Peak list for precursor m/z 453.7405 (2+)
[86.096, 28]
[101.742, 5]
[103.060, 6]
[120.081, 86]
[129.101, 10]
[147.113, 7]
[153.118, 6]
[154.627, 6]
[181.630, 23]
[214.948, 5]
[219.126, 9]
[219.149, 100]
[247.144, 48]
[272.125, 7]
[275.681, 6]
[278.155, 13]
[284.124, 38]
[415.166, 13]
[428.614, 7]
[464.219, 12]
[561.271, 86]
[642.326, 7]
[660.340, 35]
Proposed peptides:
* FVVPGEMK | secure, 99%
Mods: none; Chemical formula: C42H67N9O11S; Calculated monoisotopic mass: 905.4681 Da; Error: -1.8 ppm; Backbone bonds with an ion: 5 of 7; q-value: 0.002; Measured neutral mass: 905.466 Da
Ion assignments: 120.081 -> imm(F) | 129.101 -> y1-H2O | 147.113 -> y1 | 219.149 -> a2 | 247.144 -> b2 | 278.155 -> y2 | 284.124 -> int PGE | 415.166 -> int PGEM | 464.219 -> y4 | 561.271 -> y5 | 642.326 -> y6-H2O | 660.340 -> y6

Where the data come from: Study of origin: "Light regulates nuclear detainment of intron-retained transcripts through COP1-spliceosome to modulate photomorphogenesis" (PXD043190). The sample originates from Arabidopsis thaliana. Conditions of this sample: genotype: DCS1 overexpression (YFP tag); treatment: immunoprecipitation bait DCS1 (YFP tag). The peptides come from proteins digested with trypsin. Acquisition details: instrument Orbitrap Fusion, fragmentation HCD.